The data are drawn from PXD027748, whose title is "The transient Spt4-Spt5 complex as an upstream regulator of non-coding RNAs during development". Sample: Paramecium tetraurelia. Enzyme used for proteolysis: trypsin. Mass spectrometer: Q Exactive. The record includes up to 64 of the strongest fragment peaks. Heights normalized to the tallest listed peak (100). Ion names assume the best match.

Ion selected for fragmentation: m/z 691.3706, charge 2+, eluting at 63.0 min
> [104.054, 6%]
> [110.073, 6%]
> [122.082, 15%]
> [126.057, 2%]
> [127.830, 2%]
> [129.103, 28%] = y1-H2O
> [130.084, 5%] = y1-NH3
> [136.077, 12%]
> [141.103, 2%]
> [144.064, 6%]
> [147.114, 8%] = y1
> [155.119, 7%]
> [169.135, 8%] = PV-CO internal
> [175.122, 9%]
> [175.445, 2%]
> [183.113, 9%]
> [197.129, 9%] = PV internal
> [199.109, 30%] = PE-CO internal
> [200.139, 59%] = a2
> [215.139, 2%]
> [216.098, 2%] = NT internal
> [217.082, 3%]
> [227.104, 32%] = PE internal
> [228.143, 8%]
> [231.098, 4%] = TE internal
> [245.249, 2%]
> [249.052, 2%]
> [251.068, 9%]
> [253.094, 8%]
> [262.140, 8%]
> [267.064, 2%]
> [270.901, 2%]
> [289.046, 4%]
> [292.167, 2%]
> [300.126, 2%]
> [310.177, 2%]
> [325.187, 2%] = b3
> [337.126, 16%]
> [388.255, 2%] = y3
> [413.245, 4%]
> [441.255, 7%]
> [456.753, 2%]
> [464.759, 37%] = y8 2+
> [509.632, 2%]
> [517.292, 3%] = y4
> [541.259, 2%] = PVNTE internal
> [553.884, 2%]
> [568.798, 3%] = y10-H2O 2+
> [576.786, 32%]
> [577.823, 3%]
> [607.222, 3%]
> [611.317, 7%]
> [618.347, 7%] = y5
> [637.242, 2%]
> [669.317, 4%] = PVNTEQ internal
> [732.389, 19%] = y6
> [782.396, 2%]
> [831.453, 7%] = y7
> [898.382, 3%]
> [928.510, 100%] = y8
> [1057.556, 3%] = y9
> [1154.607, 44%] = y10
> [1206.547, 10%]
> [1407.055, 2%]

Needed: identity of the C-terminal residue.
Lysine [K].

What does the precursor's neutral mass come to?
With 1.00728 as the proton mass, (m/z − 1.00728) × 2 = 1380.727 Da.

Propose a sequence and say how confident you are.
NLPEPVNTEQLK [99%]